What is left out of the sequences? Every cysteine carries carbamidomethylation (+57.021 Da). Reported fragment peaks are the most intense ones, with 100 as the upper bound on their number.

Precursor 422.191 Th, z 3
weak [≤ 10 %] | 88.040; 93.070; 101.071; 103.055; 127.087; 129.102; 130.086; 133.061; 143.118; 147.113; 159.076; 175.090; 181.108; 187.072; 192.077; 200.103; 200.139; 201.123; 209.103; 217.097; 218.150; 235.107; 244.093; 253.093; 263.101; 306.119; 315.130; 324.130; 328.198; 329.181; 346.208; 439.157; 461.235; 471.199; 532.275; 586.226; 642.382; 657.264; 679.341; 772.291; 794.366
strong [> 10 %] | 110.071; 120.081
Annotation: Imm-D 88.040, Imm-Q 101.071, Imm-H 110.071, Imm-F 120.081, y1-H2O 129.102, y1-NH3 130.086, y1 147.113, internal DA-CO 159.076, internal AH-CO 181.108, internal DA 187.072, internal QA 200.103, y2-H2O 200.139, y2-NH3 201.123, internal AH 209.103, y2 218.150, a2 235.107, internal DQ 244.093, internal HD 253.093, b2 263.101, internal ADQ 315.130, internal DAH 324.130, y3-H2O 328.198, y3-NH3 329.181, y3 346.208, internal DAHD 439.157, y4 461.235, b4 471.199, y5 532.275, b5 586.226, y6 679.341, y7 794.366
Candidates, best first:
1. FDAHDFADQAK: 99%
Modified residues: none
Chemical formula: C56H77N15O19
Theoretical neutral mass: 1263.5520 Da
Matched intensity: 88%
Bond coverage: 8 of 10
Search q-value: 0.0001
Source protein: UDP-N-acetylmuramoyl-tripeptide--D-alanyl-D-alanine ligase (murF, P11880)
Residues: 48-58
Neutral mass: 1263.551 Da
Stretches of unproven order: F1-D2, A3-H4

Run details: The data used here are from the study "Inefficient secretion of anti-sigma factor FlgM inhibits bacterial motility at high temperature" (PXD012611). Sample species: Escherichia coli. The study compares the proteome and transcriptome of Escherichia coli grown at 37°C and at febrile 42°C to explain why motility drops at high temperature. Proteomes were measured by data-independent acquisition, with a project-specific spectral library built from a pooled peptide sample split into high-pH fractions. Sample details: run type: fraction series; material: cells; pool: peptides of all growth temperatures (37°C and 42°C); extract: high pH reversed-phase peptide fraction. Proteins were digested with trypsin. The instrument in this experiment was Q Exactive.